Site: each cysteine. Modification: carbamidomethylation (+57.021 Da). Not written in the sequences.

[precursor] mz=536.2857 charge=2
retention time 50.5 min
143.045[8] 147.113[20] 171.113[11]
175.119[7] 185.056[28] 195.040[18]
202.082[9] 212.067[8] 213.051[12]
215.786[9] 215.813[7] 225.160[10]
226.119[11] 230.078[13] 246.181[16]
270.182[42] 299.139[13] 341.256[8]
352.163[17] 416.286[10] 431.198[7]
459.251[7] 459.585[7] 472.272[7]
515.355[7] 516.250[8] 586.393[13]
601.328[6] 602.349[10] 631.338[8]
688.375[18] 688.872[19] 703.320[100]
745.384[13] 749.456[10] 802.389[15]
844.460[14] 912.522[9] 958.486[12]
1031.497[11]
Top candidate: LGVVPNMEGR
Confidence: 99%
Elemental formula: C45H78N14O14S | Calculated mass: 1070.5543 Da | Precursor error: +2.4 ppm | Cleavages seen: 5 of 9 | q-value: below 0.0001 | Protein's organism: Bos taurus | Precursor neutral mass: 1070.557 Da
Peak assignments: y1 175.119, y6 703.320, y6(2+) 352.163, y7 802.389, y9 958.486, b2 171.113, b3 270.182
Probable second peptide in the scan: DNPQTHYYAVAVVK/3 at m/z 535.61, with y1 147.113, b2 230.078, y2 246.181, y4 416.286, y5 515.355, y6 586.393, y7 749.456, y8 912.522

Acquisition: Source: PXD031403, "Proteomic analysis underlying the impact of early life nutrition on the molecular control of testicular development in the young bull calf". Sample from Bos taurus. Conditions of this sample: material: testes parenchyma. Cleaved with trypsin. Spectra were recorded on Q Exactive using HCD fragmentation.